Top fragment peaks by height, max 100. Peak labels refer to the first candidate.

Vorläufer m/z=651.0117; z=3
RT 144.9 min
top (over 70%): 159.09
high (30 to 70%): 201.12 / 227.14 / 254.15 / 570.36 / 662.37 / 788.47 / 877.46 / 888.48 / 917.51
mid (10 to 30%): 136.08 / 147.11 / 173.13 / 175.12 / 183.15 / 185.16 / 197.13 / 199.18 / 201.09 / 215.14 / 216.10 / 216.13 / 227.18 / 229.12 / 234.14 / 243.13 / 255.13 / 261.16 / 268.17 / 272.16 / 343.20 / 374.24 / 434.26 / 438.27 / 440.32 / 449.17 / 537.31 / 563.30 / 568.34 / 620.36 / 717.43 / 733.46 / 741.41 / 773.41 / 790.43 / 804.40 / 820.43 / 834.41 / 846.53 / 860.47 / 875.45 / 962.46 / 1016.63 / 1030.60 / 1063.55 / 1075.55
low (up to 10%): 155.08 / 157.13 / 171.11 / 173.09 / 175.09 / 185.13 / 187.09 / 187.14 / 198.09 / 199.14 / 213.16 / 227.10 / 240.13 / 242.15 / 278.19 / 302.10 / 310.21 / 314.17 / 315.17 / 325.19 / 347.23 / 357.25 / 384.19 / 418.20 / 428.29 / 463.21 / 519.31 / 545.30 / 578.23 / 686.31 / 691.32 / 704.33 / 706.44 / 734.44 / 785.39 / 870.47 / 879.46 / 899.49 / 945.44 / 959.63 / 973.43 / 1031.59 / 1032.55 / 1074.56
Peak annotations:
y1 +K: 147.11
y2 +S: 234.14
y3 +L: 347.23
y4 +S: 434.26
y5 +E: 563.30
y6 +V: 662.37
y7 +Q: 790.43
y8 +S: 877.46
y9 +W: 1063.55
b4: 440.32
b7 +N(+0.98)GE: 741.41
b8 +F: 888.48
b9 +W: 1074.56
y2-H2O: 216.13
y5-H2O: 545.30
y7-NH3: 773.41
b8-H2O: 870.47
N(+0.98)GE internal: 302.10
SQV internal: 315.17
N(+0.98)GEF internal: 449.17
Imm-W: 159.09
Top hit: KVLVN(+0.98)GEFWSQVESLSK
Reliability: 95%
Modifications: deamidation on N5; Molecular formula: C89H139N21O28; Monoisotopic mass: 1950.0098 Da; Bonds covered: 11 of 16; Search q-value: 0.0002; Protein match: Myosin phosphatase Rho-interacting protein (Mprip, Q5SWZ5); Location: 1464-1480; Observed mass: 1950.013 Da

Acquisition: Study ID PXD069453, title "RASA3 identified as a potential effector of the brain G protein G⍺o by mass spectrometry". Taxonomy: Mus musculus. Recorded for this sample: material: whole brain lysate immunoprecipitate; treatment: anti-Gαo IP, GTPγS; dose: 100 µM nucleotide; extract: gel plug in-gel tryptic digest. The digest was prepared with trypsin. Acquisition details: instrument Q Exactive Plus, fragmentation HCD.